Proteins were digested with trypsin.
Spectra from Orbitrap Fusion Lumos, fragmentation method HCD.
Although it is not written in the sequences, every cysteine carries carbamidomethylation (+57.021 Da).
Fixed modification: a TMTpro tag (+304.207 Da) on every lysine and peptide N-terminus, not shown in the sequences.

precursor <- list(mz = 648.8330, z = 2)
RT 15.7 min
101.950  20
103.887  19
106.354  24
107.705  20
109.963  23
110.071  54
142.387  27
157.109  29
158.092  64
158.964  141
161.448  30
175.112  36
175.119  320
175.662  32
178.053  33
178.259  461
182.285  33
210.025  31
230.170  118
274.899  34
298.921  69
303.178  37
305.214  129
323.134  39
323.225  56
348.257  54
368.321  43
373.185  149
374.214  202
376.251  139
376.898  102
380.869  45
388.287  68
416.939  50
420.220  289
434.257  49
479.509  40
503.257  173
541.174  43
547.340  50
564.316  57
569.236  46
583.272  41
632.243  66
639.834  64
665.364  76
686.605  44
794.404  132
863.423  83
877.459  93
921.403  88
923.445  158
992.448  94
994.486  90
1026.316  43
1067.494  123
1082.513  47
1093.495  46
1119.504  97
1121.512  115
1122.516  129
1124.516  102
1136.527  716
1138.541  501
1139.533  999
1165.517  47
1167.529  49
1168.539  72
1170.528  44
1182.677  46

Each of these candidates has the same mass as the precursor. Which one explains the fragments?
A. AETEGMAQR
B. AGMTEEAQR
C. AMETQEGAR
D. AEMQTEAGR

Option: B; peptide: AGMTEEAQR. Match counts for b and y ions: 7 for A, 11 for B, 5 for C and 5 for D.

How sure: confident, 99%
Matched peaks: y1 175.119, y3 374.214, y4 503.257, b6 923.445, b1 376.251, b5 794.404, whole tag 305.214, b7 994.486, y8 921.403, b4 665.364, y1-NH3 158.092, b3 564.316, a1 348.257, y2 303.178, y1-H2O 157.109